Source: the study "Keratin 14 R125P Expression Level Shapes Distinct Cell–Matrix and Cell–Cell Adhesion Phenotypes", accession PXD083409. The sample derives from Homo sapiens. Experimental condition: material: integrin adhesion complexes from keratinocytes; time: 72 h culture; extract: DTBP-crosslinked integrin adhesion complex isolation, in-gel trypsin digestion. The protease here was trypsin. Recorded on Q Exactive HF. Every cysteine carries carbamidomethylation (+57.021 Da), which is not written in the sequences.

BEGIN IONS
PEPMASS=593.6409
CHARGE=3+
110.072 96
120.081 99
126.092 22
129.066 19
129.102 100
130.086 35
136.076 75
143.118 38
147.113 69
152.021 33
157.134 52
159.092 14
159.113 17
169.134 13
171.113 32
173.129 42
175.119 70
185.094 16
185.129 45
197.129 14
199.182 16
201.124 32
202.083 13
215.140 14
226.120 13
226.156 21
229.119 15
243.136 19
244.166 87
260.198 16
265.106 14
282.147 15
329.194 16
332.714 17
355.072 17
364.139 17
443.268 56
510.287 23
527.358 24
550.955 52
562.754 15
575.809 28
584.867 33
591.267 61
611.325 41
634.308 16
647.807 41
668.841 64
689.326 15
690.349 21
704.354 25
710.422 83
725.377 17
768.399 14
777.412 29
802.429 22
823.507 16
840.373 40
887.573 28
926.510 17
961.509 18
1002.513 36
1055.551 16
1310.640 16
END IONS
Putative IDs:
1) GAPPSSNIEDFHGLLPK: confident
Modifications: none
Share of listed intensity explained: 36%
Backbone bonds with an ion: 8 of 16
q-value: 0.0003
Measured neutral mass: 1777.901 Da
Stretches of unproven order: G1-A2, P4-I8, D10-F11, G13-L15
Matched peaks: y1-18 (129.102); Imm-F (120.081); Imm-H (110.072); y2 (244.166); y1 (147.113); y15^3 (550.955); y1-17 (130.086); y14^2 (777.412); y10-18^2 (575.809); y5 (527.358); y2-18 (226.156); b2 (129.066); y6^2 (332.714); y8 (926.510); y9 (1055.551); int PPS (282.147); y14-18^2 (768.399); b3 (226.120)